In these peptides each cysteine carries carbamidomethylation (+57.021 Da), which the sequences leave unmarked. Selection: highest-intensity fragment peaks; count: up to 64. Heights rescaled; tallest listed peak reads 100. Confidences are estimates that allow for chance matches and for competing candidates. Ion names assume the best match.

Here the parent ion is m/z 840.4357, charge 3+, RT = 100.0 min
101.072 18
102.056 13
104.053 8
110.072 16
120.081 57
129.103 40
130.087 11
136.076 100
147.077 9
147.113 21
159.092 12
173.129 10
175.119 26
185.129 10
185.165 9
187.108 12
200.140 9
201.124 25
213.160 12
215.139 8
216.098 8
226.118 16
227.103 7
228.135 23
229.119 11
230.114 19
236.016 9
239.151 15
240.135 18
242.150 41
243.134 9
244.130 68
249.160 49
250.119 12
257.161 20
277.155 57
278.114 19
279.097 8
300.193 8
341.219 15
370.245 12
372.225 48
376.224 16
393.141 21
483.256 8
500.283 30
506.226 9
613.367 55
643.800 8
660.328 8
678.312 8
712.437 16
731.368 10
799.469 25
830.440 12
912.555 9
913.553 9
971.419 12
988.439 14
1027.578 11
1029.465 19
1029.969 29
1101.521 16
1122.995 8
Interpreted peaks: 147.08 [y1 +Q] | 244.13 [y2 +P] | 372.23 [y3 +K] | 500.28 [y4 +Q] | 613.37 [y5 +L] | 712.44 [y6 +V] | 799.47 [y7 +S] | 912.56 [y8 +L] | 1027.58 [y9 +D] | 277.16 [b2 +LY] | 376.22 [b3 +V] | 988.44 [b8] | 1101.52 [b9 +L] | 226.12 [y2-H2O] | 227.10 [y2-NH3] | 483.26 [y4-NH3] | 971.42 [b8-NH3] | 249.16 [a2] | 173.13 [int. LS-CO] | 185.17 [int. VL-CO] | 187.11 [int. SV] | 200.14 [int. LN-CO] | 201.12 [int. LS] | 213.16 [int. VL] | 228.14 [int. LN] | 229.12 [int. DL] | 242.15 [int. LQ] | 250.12 [int. YN-CO] | 257.16 [int. QK] | 278.11 [int. YN] | 279.10 [int. YD] | 300.19 [int. LSV] | 341.22 [int. LLN] | 370.25 [int. LQK] | 393.14 [int. YND] | 506.23 [int. LNYD] | 101.07 [immonium Q] | 136.08 [immonium Y] | 913.55 [y8 13C]
Putative IDs:
- LYVYNDGYLLNYDLSVLQKPQ picked at isotope +1 - 0.90
Modifications: none | Theoretical neutral mass: 2517.2791 Da | Source protein: Olfactomedin-4 (OLFM4, Q6UX06) | Protein positions: 490-510 | Organism: Homo sapiens | Order not fixed by the main ion series: L1-Y2, Y4-Y8, L10-Y12

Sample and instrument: Organism(s): Homo sapiens. Conditions of this sample: material: bladder tissue; method: LC-MS/MS, Q Exactive HF. Fragmentation type: HCD.